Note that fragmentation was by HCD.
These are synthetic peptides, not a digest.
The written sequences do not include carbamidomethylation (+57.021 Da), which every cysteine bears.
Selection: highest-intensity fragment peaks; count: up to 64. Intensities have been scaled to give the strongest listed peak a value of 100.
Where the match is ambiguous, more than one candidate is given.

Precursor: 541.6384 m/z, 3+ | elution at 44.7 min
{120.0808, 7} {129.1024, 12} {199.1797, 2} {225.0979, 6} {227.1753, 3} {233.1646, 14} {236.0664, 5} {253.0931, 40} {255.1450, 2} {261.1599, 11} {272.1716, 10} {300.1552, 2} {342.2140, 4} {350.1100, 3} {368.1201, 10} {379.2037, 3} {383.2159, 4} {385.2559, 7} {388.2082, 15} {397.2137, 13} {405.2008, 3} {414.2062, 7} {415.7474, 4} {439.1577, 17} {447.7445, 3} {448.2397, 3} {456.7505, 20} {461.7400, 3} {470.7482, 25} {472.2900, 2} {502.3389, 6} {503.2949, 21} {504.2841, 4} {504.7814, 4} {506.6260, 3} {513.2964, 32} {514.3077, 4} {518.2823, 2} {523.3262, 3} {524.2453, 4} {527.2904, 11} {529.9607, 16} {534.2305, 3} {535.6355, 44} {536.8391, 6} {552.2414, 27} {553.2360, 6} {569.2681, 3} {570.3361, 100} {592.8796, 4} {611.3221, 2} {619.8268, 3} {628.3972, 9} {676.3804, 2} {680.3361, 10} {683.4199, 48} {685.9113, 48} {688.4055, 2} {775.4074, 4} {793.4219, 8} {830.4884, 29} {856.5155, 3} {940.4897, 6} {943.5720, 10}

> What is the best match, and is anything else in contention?
DHDAIKLFIGQIPR (secure)

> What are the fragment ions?
120.08 Imm-F, 225.10 a2, 233.16 int. LF-CO, 253.09 b2, 255.15 y2-NH3, 261.16 int. LF, 272.17 y2, 300.16 int. DAI, 342.21 y6++, 350.11 b3-H2O, 368.12 b3, 385.26 y3, 388.21 b7-H2O++, 397.21 b7++, 415.75 y7++, 439.16 b4, 461.74 b8-H2O++, 470.75 b8++, 472.29 y8++, 502.34 int. IKLF, 503.29 y13+++, 518.28 b9-H2O++, 524.25 a5, 527.29 b9++, 534.23 b5-H2O, 535.64 parent-H2O+++, 552.24 b5, 570.34 y5, 592.88 y10++, 611.32 b11-NH3++, 619.83 b11++, 628.40 y11++, 680.34 b6, 683.42 y6, 685.91 y12++, 775.41 b7-H2O, 793.42 b7, 830.49 y7, 940.49 b8, 943.57 y8